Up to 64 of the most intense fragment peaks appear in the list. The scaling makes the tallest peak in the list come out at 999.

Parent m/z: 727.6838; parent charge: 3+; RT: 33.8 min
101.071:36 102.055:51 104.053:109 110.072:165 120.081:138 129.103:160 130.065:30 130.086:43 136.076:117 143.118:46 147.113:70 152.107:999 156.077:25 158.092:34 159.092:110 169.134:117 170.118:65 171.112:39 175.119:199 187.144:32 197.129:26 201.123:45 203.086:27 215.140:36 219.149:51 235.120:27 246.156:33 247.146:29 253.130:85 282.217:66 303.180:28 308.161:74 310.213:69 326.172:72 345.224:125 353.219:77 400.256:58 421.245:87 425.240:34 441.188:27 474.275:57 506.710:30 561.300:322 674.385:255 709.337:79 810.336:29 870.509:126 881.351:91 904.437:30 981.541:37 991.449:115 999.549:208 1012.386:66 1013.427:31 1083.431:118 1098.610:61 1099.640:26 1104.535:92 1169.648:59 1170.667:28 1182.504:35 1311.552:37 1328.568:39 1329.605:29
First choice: WEHNQDAMAVEK[Crotonyl]LSEGIR
Confidence: 99%
Also possible: none found
Modifications: crotonylation on K12
Theoretical neutral mass: 2180.0321 Da
Precursor mass error: -1.1 ppm
Intensity explained: 50%
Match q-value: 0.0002
From protein: Transaldolase A (talA, P0A869)
Position in protein: 282-299
Protein's organism: Escherichia coli
Observed mass: 2180.030 Da
Order not fixed by the main ion series: W1-A7, G16-I17
Peak labels: 561.300 is y5 | 674.385 is y6 | 999.549 is y8 | 175.119 is y1 | 110.072 is imm(H) | 870.509 is y7 | 345.224 is y3 | 1083.431 is b9 | 159.092 is imm(W) | 104.053 is imm(M) | 881.351 is b7 | 308.161 is internal EK[Crotonyl]-H2O | 326.172 is internal EK[Crotonyl] | 310.213 is internal K[Crotonyl]L | 1012.386 is b8 | 282.217 is internal K[Crotonyl]L-CO | 1098.610 is y9 | 1169.648 is y10 | 474.275 is y4 | 102.055 is imm(E) | 143.118 is internal AV-CO | 201.123 is internal LS | 171.112 is internal AV | 981.541 is y8-H2O | 1311.552 is b11 | 101.071 is imm(Q) | 1182.504 is b10 | 425.240 is internal VEK[Crotonyl] | 158.092 is y1-NH3 | 506.710 is b8++ | 441.188 is b7++ | 203.086 is internal AM

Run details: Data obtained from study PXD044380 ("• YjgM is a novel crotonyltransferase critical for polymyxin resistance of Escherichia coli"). The analysed material came from Escherichia coli. Sample details: material: whole-cell protein; genotype: wild type; extract: crotonyl-lysine peptide enrichment. The proteins had been digested by trypsin. The instrument was Q Exactive, and the fragmentation method was HCD.